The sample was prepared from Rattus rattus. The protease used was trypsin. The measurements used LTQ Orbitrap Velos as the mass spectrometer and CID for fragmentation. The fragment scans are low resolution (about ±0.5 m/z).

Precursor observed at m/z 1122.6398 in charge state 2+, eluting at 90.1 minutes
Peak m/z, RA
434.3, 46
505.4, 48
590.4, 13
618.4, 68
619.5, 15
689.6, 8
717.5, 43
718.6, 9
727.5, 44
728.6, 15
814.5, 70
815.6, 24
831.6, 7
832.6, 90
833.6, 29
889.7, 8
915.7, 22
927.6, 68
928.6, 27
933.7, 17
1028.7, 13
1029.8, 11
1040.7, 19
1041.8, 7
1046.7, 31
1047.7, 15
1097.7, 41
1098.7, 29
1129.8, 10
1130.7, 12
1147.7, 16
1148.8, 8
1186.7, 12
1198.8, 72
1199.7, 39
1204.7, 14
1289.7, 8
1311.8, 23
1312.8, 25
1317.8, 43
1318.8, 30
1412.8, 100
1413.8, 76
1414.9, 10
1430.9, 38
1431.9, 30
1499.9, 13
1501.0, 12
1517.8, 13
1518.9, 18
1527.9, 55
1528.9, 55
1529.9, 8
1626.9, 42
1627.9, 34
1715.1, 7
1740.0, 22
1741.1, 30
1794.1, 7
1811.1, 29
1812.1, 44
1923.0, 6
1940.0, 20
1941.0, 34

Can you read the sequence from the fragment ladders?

The precursor is at m/z 1122.6398, its charge is 2+, and its neutral mass is 2243.265 Da.

We read the y series from the C-terminus, starting from water plus a proton (19.018):
y ion 727.5: +708.5 = an open gap
y ion 814.5: +87.0 = S
y ion 927.6: +113.1 = L/I
y ion 1040.7: +113.1 = L/I
y ion 1097.7: +57.0 = G
y ion 1198.8: +101.1 = T
y ion 1311.8: +113.0 = L/I
y ion 1412.8: +101.0 = T
y ion 1527.9: +115.1 = D
y ion 1626.9: +99.0 = V
y ion 1740.0: +113.1 = L/I
y ion 1811.1: +71.1 = A
From the final y ion to the full peptide (MH+): 433.2 = E with the terminal +304.21

b series | from N-terminus | start H+ (1.007):
b1 434.3: +433.3 = E with the terminal +304.21
b2 505.4: +71.1 = A
b3 618.4: +113.0 = L/I
b4 717.5: +99.1 = V
b5 832.6: +115.1 = D
b6 933.7: +101.1 = T
b7 1046.7: +113.0 = L/I
b8 1147.7: +101.0 = T
b9 1204.7: +57.0 = G
b10 1317.8: +113.1 = L/I
b11 1430.9: +113.1 = L/I
b12 1517.8: +86.9 = S
How far from the last b ion to MH+ minus water? 708.5 = an open gap

The steps fix (itraq8)-EALVDTLTGLLS[708.5 Da], where a mass stands for residues that they leave open. I and L are not distinguished.

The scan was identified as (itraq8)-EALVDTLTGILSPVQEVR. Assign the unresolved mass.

- PVQEVR: calculated 708.392, observed 708.5
Total: 2243.268 Da calculated, 2243.265 Da from the precursor.

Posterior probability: 0.99
Peak labels: [(1412.8, "y13+"), (832.6, "b5+"), (1413.8, "y13+ isotope"), (1198.8, "y11+"), (814.5, "y7+"), (927.6, "y8+"), (618.4, "b3+"), (1528.9, "y14+ isotope"), (1527.9, "y14+"), (505.4, "b2+"), (434.3, "b1+"), (727.5, "y6+"), (1317.8, "b10+"), (717.5, "b4+"), (1626.9, "y15+"), (1097.7, "y10+"), (1199.7, "y11+ isotope"), (1430.9, "b11+"), (1627.9, "y15+ isotope"), (1046.7, "b7+"), (1318.8, "b10+ isotope"), (1741.1, "y16+ isotope"), (1431.9, "b11+ isotope"), (1811.1, "y17+"), (1098.7, "y10+ isotope"), (833.6, "b5+ isotope"), (928.6, "y8+ isotope"), (815.6, "y7+ isotope"), (1311.8, "y12+"), (1740.0, "y16+"), (915.7, "b6-H2O+"), (1040.7, "y9+"), (933.7, "b6+"), (1147.7, "b8+"), (1047.7, "b7+ isotope"), (728.6, "y6+ isotope"), (619.5, "b3+ isotope"), (1204.7, "b9+"), (1517.8, "b12+"), (1028.7, "b7-H2O+"), (590.4, "a3+"), (1499.9, "b12-H2O+"), (1501.0, "b12-H2O+ isotope"), (1130.7, "b8-NH3+"), (1186.7, "b9-H2O+"), (1029.8, "b7-H2O+ isotope"), (1129.8, "b8-H2O+"), (718.6, "b4+ isotope"), (689.6, "a4+"), (1148.8, "b8+ isotope"), (1289.7, "a10+"), (1794.1, "y17-NH3+"), (1041.8, "y9+ isotope")]